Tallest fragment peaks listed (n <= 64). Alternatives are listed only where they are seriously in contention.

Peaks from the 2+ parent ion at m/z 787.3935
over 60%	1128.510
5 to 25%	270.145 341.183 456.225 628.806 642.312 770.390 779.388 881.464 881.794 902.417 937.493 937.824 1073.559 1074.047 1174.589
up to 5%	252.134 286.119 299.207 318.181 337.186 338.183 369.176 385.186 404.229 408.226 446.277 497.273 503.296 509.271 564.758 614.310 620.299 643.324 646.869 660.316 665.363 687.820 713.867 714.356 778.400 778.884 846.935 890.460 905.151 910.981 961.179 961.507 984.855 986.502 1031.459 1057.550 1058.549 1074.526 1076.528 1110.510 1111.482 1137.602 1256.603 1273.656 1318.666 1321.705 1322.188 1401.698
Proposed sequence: FGLKPESYQWYR
Probability: 99%
Modifications: none
Formula: C76H104N18O19
Monoisotopic mass: 1572.7725 Da
Mass error: -0.0 ppm
Protein: Asparagine--tRNA ligase (asnS, Q1DA04)
Protein positions: 410-421
Protein's organism: Myxococcus xanthus
Neutral mass: 1572.772 Da
Residues the ladder does not order: G2-L3, S7-W10, Y11-R12
Matched peaks: 1128.510 y8; 628.806 y9(2+); 902.417 y6; 779.388 precursor-NH3(2+) M+1; 564.758 y8(2+); 778.884 precursor-NH3(2+); 318.181 b3; 1256.603 y9; 1031.459 y7; 299.207 int. GLK; 1111.482 y8-NH3; 446.277 b4; 620.299 y9-NH3(2+); 338.183 y2; 713.867 y11(2+); 1110.510 y8-H2O

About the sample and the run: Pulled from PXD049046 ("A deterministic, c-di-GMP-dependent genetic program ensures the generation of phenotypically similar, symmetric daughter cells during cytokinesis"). The analysed material came from Myxococcus xanthus. The study asks how the diguanylate cyclase DmxA is recruited to the cell division site in Myxococcus xanthus and how its cytokinesis-timed c-di-GMP burst yields phenotypically similar daughter cells. Proximity labelling with miniTurbo-tagged baits (DmxA, FtsK) versus an sfGFP-miniTurbo control was used in cephalexin-treated cells to find divisome partners. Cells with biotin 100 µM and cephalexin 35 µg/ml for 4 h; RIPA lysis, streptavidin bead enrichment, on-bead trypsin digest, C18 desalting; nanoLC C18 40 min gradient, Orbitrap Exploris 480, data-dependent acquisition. Recorded for this sample: material: cells; treatment: biotin 100 µM and cephalexin 35 µg/ml; time: 4 h; medium: 1% CTT liquid medium; extract: streptavidin enrichment of biotinylated proteins, on-bead tryptic digest. Enzymatic digestion was performed using trypsin. Fragmentation was carried out by HCD, with Orbitrap Exploris 480 as the instrument.